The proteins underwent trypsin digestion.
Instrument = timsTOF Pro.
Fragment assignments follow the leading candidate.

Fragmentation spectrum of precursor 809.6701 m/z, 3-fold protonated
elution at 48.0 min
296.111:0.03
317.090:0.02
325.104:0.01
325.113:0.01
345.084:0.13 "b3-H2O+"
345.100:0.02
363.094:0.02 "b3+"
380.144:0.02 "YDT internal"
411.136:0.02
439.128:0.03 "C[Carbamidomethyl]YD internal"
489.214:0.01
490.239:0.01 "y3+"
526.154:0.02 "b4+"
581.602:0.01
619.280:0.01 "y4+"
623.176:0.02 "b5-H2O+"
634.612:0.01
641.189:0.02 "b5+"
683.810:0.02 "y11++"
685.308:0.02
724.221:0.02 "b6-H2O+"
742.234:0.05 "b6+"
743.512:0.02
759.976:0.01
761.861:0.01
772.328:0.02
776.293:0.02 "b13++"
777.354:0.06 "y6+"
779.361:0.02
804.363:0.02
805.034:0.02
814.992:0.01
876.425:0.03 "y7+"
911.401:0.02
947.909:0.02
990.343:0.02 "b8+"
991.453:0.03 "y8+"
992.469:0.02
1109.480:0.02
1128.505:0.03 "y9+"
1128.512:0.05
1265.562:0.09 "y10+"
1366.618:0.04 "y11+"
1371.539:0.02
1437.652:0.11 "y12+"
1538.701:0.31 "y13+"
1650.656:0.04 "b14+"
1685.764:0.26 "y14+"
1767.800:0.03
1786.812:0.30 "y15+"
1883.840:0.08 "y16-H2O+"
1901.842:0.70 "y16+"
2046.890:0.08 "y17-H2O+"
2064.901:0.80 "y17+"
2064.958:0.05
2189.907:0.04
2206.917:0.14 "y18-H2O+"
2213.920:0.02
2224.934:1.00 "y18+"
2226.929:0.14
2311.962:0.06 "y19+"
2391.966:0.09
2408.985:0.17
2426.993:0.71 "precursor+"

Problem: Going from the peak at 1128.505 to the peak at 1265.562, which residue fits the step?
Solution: It works out to 137.057, which fits histidine (H) (residue mass 137.059).

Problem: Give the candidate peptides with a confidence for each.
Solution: DSC[Carbamidomethyl]YDTFTATHHDVGTEWER [99%]

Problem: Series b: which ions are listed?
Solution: b3, b4, b5, b6, b8, b13 and b14.